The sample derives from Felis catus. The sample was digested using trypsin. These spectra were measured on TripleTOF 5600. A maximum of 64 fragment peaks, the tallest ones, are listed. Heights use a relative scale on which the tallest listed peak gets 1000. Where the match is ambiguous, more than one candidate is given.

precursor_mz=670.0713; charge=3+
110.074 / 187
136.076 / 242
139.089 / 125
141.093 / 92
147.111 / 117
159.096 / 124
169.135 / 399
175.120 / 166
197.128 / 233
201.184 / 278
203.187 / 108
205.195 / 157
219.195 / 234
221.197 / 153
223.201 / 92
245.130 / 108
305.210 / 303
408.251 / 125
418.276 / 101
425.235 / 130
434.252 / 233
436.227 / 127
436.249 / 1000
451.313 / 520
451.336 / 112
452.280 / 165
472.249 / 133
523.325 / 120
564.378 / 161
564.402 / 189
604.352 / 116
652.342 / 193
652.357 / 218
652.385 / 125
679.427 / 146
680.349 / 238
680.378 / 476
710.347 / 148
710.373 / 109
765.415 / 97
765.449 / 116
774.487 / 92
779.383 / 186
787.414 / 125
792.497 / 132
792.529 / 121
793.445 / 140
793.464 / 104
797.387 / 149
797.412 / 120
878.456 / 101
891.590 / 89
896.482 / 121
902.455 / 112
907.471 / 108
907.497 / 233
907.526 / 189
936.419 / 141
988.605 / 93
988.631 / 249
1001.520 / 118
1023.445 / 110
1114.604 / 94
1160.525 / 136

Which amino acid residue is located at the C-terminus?
That is lysine (K).

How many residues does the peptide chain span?
Residue count: 12.

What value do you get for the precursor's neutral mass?
2007.192 Da, i.e. (m/z − 1.00728) × 3.

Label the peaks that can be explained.
436.249: b(1)
451.313: y(1)
680.378: b(3)
305.210: whole tag
988.631: y(6)
907.497: b(5)
564.402: y(2)
679.427: y(3)
408.251: a(1)
652.385: a(3)
793.464: b(4)
774.487: y(4)-H2O
891.590: y(5)

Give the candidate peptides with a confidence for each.
[iTRAQ8plex]-MPFINIPVLDIK[iTRAQ8plex] (prob. 0.99)

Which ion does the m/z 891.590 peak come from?
Ion: y(5). m/z: 891.590. Corresponds to the last 5 residues (VLDIK), charge 1+.

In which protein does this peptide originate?
Kazal-like domain-containing protein (RECK, A0ABI7WVT1), residues 392 to 403.